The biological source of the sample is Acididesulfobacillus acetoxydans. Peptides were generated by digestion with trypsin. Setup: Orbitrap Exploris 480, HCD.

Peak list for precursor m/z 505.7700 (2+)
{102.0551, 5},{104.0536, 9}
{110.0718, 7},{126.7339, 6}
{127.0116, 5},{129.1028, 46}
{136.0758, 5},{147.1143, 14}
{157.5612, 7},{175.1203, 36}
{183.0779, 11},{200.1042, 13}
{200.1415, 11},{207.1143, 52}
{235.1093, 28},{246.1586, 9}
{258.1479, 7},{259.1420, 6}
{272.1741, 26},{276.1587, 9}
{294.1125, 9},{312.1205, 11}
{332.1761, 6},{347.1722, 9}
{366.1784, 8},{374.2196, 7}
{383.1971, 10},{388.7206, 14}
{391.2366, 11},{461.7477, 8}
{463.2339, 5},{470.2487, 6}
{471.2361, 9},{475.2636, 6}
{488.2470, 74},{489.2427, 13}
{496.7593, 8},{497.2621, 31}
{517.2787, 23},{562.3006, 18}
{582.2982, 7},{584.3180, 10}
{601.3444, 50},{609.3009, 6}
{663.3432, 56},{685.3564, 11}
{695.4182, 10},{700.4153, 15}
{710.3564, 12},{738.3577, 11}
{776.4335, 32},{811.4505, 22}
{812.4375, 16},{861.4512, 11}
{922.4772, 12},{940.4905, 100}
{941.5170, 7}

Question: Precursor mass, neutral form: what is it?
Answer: Result 1009.525 Da; calc: (m/z − 1.00728) × 2.

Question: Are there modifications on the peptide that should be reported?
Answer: No modifications to list.

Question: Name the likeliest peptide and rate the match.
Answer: SFITSKGDR
Est. probability: 0.99

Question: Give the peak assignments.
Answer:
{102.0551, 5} unknown,{104.0536, 9} unknown
{110.0718, 7} unknown,{126.7339, 6} unknown
{127.0116, 5} unknown,{129.1028, 46} unknown
{136.0758, 5} unknown,{147.1143, 14} unknown
{157.5612, 7} unknown,{175.1203, 36} y1
{183.0779, 11} unknown,{200.1042, 13} unknown
{200.1415, 11} unknown,{207.1143, 52} a2
{235.1093, 28} b2,{246.1586, 9} unknown
{258.1479, 7} unknown,{259.1420, 6} unknown
{272.1741, 26} unknown,{276.1587, 9} unknown
{294.1125, 9} unknown,{312.1205, 11} unknown
{332.1761, 6} y6²⁺,{347.1722, 9} y3
{366.1784, 8} unknown,{374.2196, 7} unknown
{383.1971, 10} unknown,{388.7206, 14} y7²⁺
{391.2366, 11} unknown,{461.7477, 8} unknown
{463.2339, 5} unknown,{470.2487, 6} unknown
{471.2361, 9} unknown,{475.2636, 6} y4
{488.2470, 74} unknown,{489.2427, 13} unknown
{496.7593, 8} p-H2O²⁺,{497.2621, 31} p-NH3²⁺
{517.2787, 23} unknown,{562.3006, 18} y5
{582.2982, 7} unknown,{584.3180, 10} unknown
{601.3444, 50} unknown,{609.3009, 6} unknown
{663.3432, 56} y6,{685.3564, 11} unknown
{695.4182, 10} unknown,{700.4153, 15} unknown
{710.3564, 12} unknown,{738.3577, 11} unknown
{776.4335, 32} y7,{811.4505, 22} unknown
{812.4375, 16} unknown,{861.4512, 11} unknown
{922.4772, 12} unknown,{940.4905, 100} unknown
{941.5170, 7} unknown

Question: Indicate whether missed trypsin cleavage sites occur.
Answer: 1 left uncut: after K6.

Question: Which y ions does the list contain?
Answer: y1, y3, y4, y5, y6 and y7.

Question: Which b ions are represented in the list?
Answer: b2.